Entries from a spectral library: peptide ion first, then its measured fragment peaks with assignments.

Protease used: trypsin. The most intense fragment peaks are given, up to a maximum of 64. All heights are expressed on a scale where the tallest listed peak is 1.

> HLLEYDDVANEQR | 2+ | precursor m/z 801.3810
    (121.710,0.03)
    (139.159,0.03)
    (139.663,0.03)
    (144.888,0.03)
    (147.113,0.05)
    (163.413,0.03)
    (171.063,0.04)
    (175.120,0.06) = y1
    (178.135,0.06)
    (187.108,0.05)
    (198.776,0.04)
    (210.026,0.04)
    (223.156,0.70) = a2
    (249.198,0.04)
    (251.151,1.00) = b2
    (289.212,0.05)
    (297.497,0.05)
    (303.178,0.20) = y2
    (346.225,0.43) = b3-H2O
    (364.236,0.11) = b3
    (378.165,0.07)
    (493.279,0.09) = b4
    (494.272,0.06)
    (600.339,0.10)
    (602.450,0.06)
    (631.366,0.08)
    (652.361,0.06)
    (716.369,0.26) = y6
    (792.874,0.10) = prec-NH3++
    (831.401,0.27) = y7
    (868.413,0.06)
    (946.408,0.11)
    (1109.501,0.45) = y9
    (1238.535,0.34) = y10
    (1351.618,0.90) = y11
    (1464.700,0.22) = y12
Probability: 0.99

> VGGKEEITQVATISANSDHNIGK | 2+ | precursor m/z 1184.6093
    (186.124,0.02) = a3
    (200.815,0.01)
    (204.135,0.03) = y2
    (206.000,0.01)
    (230.114,0.03) = int. TQ
    (259.092,0.04) = int. EE
    (329.184,0.02) = int. TQV
    (331.179,0.01)
    (354.168,0.02)
    (405.935,0.02)
    (437.202,0.04)
    (453.248,0.02) = b5-H2O
    (455.212,0.06)
    (471.255,0.02) = b5
    (551.291,0.02) = y5-NH3
    (557.296,0.02)
    (565.257,0.02)
    (568.319,0.16) = y5
    (583.272,0.02) = b6-NH3
    (600.300,0.07) = b6
    (601.284,0.02)
    (682.338,0.03)
    (683.338,0.03) = y6
    (700.348,0.06)
    (713.380,0.07) = b7
    (753.359,0.02) = y7-NH3
    (770.382,0.03) = y7
    (814.435,0.02) = b8
    (839.369,0.03)
    (884.428,0.06) = y8
    (896.379,0.02)
    (942.488,0.03) = b9
    (955.457,0.03) = y9
    (987.570,0.03)
    (1004.993,0.03) = y19-H2O++
    (1014.003,0.12) = y19++
    (1025.488,0.02)
    (1041.558,0.10) = b10
    (1042.498,0.32) = y10
    (1044.481,0.03)
    (1103.305,0.02)
    (1112.596,0.03) = b11
    (1113.617,0.02)
    (1124.537,0.02)
    (1155.580,0.08) = y11
    (1175.584,0.03) = prec-H2O++
    (1239.606,0.02) = y12-NH3
    (1256.628,0.16) = y12
    (1257.615,0.11)
    (1309.683,0.02) = b13-NH3
    (1310.658,0.06) = y13-NH3
    (1326.716,0.06) = b13
    (1327.667,0.33) = y13
    (1426.731,0.10) = y14
    (1526.752,1.00)
    (1554.794,0.03) = y15
    (1602.713,0.02)
    (1655.834,0.08) = y16
    (2333.987,0.02)
Probability: 0.99